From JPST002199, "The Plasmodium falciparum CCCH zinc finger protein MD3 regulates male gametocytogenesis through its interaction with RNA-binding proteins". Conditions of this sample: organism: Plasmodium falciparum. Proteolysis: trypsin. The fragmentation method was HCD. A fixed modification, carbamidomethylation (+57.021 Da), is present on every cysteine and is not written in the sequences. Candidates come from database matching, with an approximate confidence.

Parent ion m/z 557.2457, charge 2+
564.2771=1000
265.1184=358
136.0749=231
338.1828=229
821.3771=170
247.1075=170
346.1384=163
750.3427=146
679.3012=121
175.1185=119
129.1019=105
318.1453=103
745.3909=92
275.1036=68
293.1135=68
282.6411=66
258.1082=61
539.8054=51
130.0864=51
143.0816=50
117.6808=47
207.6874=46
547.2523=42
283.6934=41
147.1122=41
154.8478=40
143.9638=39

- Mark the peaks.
  m/z 175.1185: y(1)+ +R
m/z 338.1828: y(2)+ +Y
m/z 564.2771: y(4)+ +PE
m/z 282.6411: y(4)++
m/z 679.3012: y(5)+ +D
m/z 750.3427: y(6)+ +A
m/z 821.3771: y(7)+ +A
m/z 293.1135: b(2)+ +EY
m/z 547.2523: y(4)-NH3+
m/z 275.1036: b(2)-H2O+
m/z 346.1384: b(3)-H2O+
m/z 265.1184: a(2)+
m/z 143.0816: AA internal
m/z 258.1082: AAD internal
m/z 136.0749: Y immonium

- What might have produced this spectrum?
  {"EYAADPEYR": 0.99}

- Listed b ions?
  b2.

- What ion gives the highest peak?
  m/z 564.2771 is labelled y(4)+, which refers to the last 4 residues (PEYR), charge 1+.

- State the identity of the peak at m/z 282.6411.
  Peak m/z 282.6411 -> y(4)++: the last 4 residues (PEYR), charge 2+.